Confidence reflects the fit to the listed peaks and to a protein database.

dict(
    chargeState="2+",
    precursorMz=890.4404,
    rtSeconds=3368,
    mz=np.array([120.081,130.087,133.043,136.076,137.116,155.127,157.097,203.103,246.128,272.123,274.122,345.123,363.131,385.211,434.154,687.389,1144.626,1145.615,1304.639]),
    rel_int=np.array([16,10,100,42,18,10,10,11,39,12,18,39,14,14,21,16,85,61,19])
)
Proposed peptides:
1. TTC(cam)LC(cam)PNFVNTGFIK(+8) (prob. 90%)
Mods: carbamidomethylation on C3, carbamidomethylation on C5 and a heavy SILAC label on K15
Bonds covered: 6 of 14
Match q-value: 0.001
From protein: Estradiol 17-beta-dehydrogenase 11 (HSD17B11, Q8NBQ5)
Measured neutral mass: 1778.866 Da
Order taken from the database: P6-V9, N10-I14
Ion assignments: 133.043 immonium C(cam), 1144.626 y10, 345.123 b3-H2O, 434.154 int C(cam)LC(cam), 1304.639 y11, 137.116 y1-H2O, 120.081 immonium F, 687.389 y6, 363.131 b3, 203.103 b2, 155.127 y1

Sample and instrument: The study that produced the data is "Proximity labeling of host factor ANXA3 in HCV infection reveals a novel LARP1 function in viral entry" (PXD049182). Conditions of this sample: organism: Homo sapiens; hepatitis C virus; strain: Huh7.5; material: cell lysate streptavidin pull-down; extract: biotinylated proteins, streptavidin enrichment, in-gel trypsin digest. enzyme=trypsin. Tandem mass spectra were obtained on Q Exactive by means of HCD fragmentation.